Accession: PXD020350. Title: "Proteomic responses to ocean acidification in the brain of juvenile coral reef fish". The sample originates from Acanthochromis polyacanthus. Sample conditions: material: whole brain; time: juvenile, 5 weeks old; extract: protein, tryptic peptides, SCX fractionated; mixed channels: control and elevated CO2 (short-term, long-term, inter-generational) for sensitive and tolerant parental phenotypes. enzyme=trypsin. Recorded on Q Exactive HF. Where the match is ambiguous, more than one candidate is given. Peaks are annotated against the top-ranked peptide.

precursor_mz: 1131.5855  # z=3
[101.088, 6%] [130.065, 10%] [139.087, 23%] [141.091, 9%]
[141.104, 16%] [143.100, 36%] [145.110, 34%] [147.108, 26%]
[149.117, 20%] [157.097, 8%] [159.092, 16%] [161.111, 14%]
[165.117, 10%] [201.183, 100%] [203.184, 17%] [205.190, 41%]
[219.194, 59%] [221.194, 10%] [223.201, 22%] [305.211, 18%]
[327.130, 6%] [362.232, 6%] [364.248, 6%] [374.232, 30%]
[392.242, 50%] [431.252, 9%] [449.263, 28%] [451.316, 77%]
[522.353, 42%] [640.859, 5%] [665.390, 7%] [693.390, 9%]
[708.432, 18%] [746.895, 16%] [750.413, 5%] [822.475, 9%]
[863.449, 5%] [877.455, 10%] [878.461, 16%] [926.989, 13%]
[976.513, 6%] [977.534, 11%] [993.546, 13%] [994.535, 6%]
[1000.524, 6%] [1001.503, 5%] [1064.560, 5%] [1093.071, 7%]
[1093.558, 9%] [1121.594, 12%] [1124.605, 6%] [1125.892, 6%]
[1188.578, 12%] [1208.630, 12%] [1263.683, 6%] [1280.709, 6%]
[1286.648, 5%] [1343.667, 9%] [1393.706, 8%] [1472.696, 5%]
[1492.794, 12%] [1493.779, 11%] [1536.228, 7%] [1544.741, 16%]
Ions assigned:
- 159.092: Imm-W
- 305.211: tag ion
- 327.130: int PDN
- 364.248: a1+
- 392.242: b1+
- 431.252: b2-H2O+
- 449.263: b2+
- 451.316: y1+
- 522.353: y2+
- 640.859: b9++
- 665.390: a4+
- 693.390: b4+
- 708.432: y3+
- 746.895: b11++
- 750.413: b5+
- 822.475: y4+
- 877.455: b13++
- 878.461: b6+
- 926.989: b14++
- 976.513: y6-NH3+
- 977.534: b7+
- 993.546: y6+
- 1000.524: b15++
- 1064.560: y7+
- 1093.071: b17++
- 1121.594: y8+
- 1124.605: b8+
- 1125.892: precursor-NH3+++
- 1208.630: y9+
- 1263.683: b9-NH3+
- 1280.709: b9+
- 1393.706: y11+
- 1492.794: b11+
Interpretation: (itraq8)-SGPFGQVFRPDNFVFGQSGAGNNWAK(itraq8) [very strong]
Mods: an iTRAQ 8-plex tag on the N-terminus and an iTRAQ 8-plex tag on K26
Calculated monoisotopic mass: 3391.7312 Da
Measured neutral mass: 3391.735 Da
Residues the ladder does not order: P3-F4, P10-D11, N12-F13, G16-Q17, G21-N22